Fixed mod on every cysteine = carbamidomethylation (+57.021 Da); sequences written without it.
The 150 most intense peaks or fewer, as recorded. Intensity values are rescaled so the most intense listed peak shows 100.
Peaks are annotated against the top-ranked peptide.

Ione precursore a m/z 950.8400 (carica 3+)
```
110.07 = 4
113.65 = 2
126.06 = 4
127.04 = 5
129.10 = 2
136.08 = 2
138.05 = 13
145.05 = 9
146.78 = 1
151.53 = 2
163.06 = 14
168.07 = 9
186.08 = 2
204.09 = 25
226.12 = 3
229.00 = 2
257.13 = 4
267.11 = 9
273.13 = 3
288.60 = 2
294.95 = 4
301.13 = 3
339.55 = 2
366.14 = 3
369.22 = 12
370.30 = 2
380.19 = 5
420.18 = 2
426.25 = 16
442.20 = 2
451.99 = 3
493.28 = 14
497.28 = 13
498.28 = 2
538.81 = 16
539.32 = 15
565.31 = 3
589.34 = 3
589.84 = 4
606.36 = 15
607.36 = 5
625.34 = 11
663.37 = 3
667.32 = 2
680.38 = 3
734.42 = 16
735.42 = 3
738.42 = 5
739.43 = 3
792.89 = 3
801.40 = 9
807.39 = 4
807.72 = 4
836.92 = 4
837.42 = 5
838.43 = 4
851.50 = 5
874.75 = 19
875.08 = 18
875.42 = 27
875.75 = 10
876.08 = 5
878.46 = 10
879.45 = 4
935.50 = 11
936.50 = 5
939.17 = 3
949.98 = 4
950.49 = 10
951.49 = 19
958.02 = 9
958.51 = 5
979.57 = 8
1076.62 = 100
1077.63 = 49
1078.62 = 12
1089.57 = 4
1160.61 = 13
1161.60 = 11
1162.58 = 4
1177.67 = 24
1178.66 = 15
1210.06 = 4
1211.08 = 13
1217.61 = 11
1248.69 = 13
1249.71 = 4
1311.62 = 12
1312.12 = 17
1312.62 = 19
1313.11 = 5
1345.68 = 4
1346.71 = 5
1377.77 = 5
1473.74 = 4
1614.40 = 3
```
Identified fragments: imm. H (110.07); PGA internal (226.12); QQ internal (257.13); b2 (267.11); y3 (369.22); b3 (380.19); y4 (426.25); GQQQ internal (442.20); b4 (493.28); y5 (497.28); y5 isotope (498.28); y11++ (538.81); y11++ isotope (539.32); y12++ (589.34); y12++ isotope (589.84); b5 (606.36); b5 isotope (607.36); y6 (625.34); b7 (734.42); b7 isotope (735.42); y7 (738.42); b17-NH3++ (792.89); b17++ (801.40); b18++ (836.92); b18++ isotope (837.42); y8 (851.50); b10 (935.50); b10 isotope (936.50); y10 (979.57); y11 (1076.62); y11 isotope (1077.63); y11 2nd isotope (1078.62); b12 (1089.57); b13 (1160.61); b13 isotope (1161.60); y12 (1177.67); b14 (1217.61); y13 (1248.69); b15 (1345.68); b16 (1473.74)
Proposed sequence: HELLLGAGSGPGAGQQQATPGALLQAGPPR at M+1 (confidence 90%)
PTMs: none | Backbone bonds with an ion: 21 of 29 | Order taken from the database: H1-E2, G6-A7, G8-G10, P11-G12, G21-A22, P28-R30

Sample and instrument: The sample under study is from Homo sapiens. The digest was prepared with trypsin. Fragmented by HCD.